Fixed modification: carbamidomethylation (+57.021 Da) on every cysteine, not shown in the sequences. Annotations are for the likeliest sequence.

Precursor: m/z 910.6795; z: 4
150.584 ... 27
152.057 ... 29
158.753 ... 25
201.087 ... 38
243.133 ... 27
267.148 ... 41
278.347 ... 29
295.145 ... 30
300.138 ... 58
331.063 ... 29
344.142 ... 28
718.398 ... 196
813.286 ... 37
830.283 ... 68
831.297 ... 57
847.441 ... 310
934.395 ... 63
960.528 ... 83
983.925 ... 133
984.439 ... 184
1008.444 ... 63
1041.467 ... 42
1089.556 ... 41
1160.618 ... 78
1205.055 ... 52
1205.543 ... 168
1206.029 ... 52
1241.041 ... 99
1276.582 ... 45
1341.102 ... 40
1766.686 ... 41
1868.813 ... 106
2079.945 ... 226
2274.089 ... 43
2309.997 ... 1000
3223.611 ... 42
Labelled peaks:
y6 718.40
y7 847.44
y8 960.53
y9 1089.56
y10 1160.62
b2 295.15
b15++ 934.40
b16++ 983.93
b17 2079.95
b19 2310.00
b20++ 1205.06
a2 267.15
internal AE 201.09
internal EL 243.13
Top hit: FFDVDAEQTRHQYDDVLN[Deamidated]DVAAELEDETLLK (0.35); else something else (0.65)
Neutral mass: 3638.689 Da

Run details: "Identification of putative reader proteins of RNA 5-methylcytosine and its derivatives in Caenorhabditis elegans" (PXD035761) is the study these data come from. Species of origin: Caenorhabditis elegans. Sample conditions: material: whole worm lysate, RNA bait pulldown; time: gravid adult; medium: NGM plates with E. coli HB101. Proteins were cut into peptides with trypsin. Analysis was carried out on Q Exactive. Fragment peaks have been charge-reduced to 1+ wherever their charge could be determined.